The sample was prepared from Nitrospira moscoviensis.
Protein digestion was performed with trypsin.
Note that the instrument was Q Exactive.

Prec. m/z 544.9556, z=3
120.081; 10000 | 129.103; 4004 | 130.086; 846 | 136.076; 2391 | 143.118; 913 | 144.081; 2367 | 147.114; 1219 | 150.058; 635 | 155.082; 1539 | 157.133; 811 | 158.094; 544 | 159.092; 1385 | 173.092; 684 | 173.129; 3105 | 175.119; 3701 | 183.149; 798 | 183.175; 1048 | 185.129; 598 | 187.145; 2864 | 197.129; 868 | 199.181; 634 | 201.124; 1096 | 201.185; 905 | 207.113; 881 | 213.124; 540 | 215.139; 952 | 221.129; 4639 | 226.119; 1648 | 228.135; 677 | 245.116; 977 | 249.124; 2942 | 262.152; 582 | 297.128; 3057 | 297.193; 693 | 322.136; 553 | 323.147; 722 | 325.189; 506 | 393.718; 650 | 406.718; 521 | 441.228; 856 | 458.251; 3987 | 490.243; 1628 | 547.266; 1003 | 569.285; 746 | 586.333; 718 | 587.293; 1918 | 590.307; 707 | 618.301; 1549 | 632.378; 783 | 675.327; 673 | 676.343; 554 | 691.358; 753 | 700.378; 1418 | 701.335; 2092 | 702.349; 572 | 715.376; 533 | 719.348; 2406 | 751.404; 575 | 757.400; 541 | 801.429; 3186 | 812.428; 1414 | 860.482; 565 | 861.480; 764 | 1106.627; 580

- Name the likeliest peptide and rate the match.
  1. RFADGATITIEPWR	0.99

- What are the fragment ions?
  120.081  imm F
144.081  b2-NH3^2
155.082  internal-AT-H2O
158.094  y1-NH3
159.092  imm W
173.092  internal-AT
175.119  y1
187.145  internal-TI-CO
197.129  internal-TI-H2O
215.139  internal-TI
441.228  y3-NH3
458.251  y3
490.243  b4
547.266  b5
569.285  y4-H2O
587.293  y4
590.307  a6
618.301  b6
691.358  a7
700.378  y5
701.335  b7-H2O
719.348  b7
801.429  y6

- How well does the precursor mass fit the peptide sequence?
  theoretical_mz=544.9546; error=+1.8 ppm.

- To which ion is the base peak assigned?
  m/z 120.081 = imm F; the immonium ion of phenylalanine.

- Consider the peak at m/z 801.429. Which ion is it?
  m/z 801.429 is assigned as y6, that is, the last 6 residues (TIEPWR), charge 1+.

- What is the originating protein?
  Succinate dehydrogenase/fumarate reductase, Fe-S protein subunit (sdhB, A0A0K2GJ86), residues 90 to 103.